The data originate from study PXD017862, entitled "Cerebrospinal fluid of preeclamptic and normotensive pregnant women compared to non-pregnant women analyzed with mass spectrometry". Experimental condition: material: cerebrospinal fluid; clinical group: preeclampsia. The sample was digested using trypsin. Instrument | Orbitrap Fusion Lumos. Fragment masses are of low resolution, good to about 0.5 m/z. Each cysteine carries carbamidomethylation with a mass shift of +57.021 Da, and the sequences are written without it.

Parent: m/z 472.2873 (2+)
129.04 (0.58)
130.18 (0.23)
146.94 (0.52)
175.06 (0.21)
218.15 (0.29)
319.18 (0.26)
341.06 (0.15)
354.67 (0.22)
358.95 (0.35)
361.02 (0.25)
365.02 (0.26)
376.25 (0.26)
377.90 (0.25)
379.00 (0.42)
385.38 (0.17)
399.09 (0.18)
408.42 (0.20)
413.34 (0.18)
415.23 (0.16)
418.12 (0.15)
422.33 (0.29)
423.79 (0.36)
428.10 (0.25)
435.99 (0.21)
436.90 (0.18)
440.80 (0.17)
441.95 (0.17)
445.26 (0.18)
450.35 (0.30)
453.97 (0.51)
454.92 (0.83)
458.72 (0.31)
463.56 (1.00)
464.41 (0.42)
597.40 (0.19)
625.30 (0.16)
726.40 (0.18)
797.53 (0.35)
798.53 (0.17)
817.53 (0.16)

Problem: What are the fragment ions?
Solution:
m/z 129.04: y1-H2O
m/z 146.94: y1
m/z 218.15: y2
m/z 319.18: y3
m/z 408.42: y8 2+
m/z 418.12: y4
m/z 422.33: b4-NH3
m/z 463.56: precursor-H2O 2+
m/z 625.30: b6
m/z 726.40: b7
m/z 797.53: b8
m/z 798.53: b8 iso1

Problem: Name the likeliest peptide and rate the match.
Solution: KRGPSVTAK
Chance of being right: 0.99

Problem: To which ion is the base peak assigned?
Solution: Ion: precursor-H2O 2+. m/z: 463.56. Corresponds to the whole peptide after loss of water.

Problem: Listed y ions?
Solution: y1, y2, y3, y4 and y8.